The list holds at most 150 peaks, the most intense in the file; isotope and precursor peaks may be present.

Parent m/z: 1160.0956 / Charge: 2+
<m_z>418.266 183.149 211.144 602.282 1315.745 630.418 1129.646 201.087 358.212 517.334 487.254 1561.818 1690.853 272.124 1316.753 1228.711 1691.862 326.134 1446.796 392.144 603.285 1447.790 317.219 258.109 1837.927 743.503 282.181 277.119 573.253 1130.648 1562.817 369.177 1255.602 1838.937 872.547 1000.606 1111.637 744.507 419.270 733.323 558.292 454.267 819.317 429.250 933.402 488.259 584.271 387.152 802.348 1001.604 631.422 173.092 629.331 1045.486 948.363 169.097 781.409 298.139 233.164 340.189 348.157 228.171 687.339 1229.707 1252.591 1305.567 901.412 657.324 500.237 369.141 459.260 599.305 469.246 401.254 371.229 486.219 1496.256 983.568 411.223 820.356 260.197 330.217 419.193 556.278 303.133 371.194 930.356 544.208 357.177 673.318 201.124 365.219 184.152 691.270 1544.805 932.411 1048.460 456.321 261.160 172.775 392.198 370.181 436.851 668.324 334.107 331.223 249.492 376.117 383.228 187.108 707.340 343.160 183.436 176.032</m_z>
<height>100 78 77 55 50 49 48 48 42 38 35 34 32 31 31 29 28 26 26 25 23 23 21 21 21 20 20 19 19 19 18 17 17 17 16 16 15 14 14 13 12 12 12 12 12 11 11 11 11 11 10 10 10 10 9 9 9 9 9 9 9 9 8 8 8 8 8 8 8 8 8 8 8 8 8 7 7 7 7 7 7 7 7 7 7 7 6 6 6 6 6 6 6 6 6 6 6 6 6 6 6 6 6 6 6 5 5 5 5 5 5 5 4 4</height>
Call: AEAPEFVEMSVEQEILVTGIK
Match confidence: firm, 99%
Could also be: n/a
Calculated monoisotopic mass: 2318.1716 Da; Mass error: +2.2 ppm; Intensity explained: 46%; Cleavages seen: 15 of 20; Observed mass: 2318.177 Da; Cleavage: one end was not made by the enzyme; Order taken from the database: A1-E2, E5-E8, I20-K21
Fragment annotation:
173.09 a2
201.09 b2
260.20 y2
272.12 b3
298.14 internal-EAP
317.22 y3
357.18 internal-VEQ
369.14 internal-EQE-H2O
369.18 b4
370.18 b4 isotope
371.19 internal-QEI
371.23 internal-LVTG
387.15 internal-EQE
418.27 y4
419.27 y4 isotope
486.22 internal-VEQE
500.24 internal-EQEI
517.33 y5
602.28 internal-PEFVE
603.29 internal-PEFVE isotope
630.42 y6
631.42 y6 isotope
733.32 internal-PEFVEM
743.50 y7
744.51 y7 isotope
872.55 y8
1000.61 y9
1001.60 y9 isotope
1111.64 y10-H2O
1129.65 y10
1130.65 y10 isotope
1228.71 y11
1229.71 y11 isotope
1315.75 y12
1316.75 y12 isotope
1446.80 y13
1447.79 y13 isotope

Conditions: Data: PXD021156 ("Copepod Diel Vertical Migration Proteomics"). Recorded for this sample: organism: Pleuromamma xiphias; material: whole body (single copepod); setting: open ocean, subtropical Atlantic, plankton tow. Cleavage enzyme: trypsin. MS instrument: Q Exactive | fragmentation: HCD.